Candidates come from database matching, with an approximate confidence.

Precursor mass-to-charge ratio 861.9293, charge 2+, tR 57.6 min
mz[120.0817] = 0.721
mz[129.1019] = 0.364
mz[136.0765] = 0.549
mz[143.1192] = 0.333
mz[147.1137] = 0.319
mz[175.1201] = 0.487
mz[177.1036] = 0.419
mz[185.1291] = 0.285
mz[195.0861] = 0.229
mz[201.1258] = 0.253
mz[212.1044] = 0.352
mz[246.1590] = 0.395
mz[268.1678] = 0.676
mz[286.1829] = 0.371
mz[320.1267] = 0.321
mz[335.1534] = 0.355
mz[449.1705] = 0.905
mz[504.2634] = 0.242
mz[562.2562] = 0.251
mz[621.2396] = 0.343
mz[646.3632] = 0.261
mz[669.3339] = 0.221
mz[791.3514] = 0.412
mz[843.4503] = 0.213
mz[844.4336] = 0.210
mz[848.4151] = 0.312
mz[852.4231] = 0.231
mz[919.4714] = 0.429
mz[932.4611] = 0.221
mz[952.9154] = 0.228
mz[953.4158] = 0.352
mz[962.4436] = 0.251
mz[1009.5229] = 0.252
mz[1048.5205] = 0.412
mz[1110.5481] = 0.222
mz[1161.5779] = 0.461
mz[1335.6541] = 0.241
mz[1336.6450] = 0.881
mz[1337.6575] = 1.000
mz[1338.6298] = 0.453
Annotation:
m/z 175.1201: y1 +R
m/z 246.1590: y2 +A
m/z 646.3632: y6
m/z 848.4151: y8 +SD
m/z 919.4714: y9 +A
m/z 1048.5205: y10 +E
m/z 1161.5779: y11 +L
m/z 320.1267: b2 +(+57.02)-FD
m/z 449.1705: b3 +E
m/z 562.2562: b4 +I
m/z 962.4436: b8
m/z 177.1036: a1
m/z 120.0817: imm. F
Top hit: (+57.02)-FDEILEASDGIMVAR
Estimated confidence: 0.70
Lower-ranked matches: another sequence or form, probability 0.30
Precursor neutral mass: 1721.844 Da

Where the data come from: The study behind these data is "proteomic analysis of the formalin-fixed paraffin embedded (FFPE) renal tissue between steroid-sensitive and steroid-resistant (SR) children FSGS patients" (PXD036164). Species: Homo sapiens. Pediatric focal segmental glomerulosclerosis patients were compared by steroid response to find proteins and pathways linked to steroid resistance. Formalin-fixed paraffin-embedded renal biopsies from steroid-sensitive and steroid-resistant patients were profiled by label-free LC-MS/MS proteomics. Experimental condition: material: kidney biopsy, formalin-fixed paraffin-embedded; clinical group: focal segmental glomerulosclerosis (children). Protease used: trypsin. Instrument and fragmentation method: Q Exactive HF, HCD.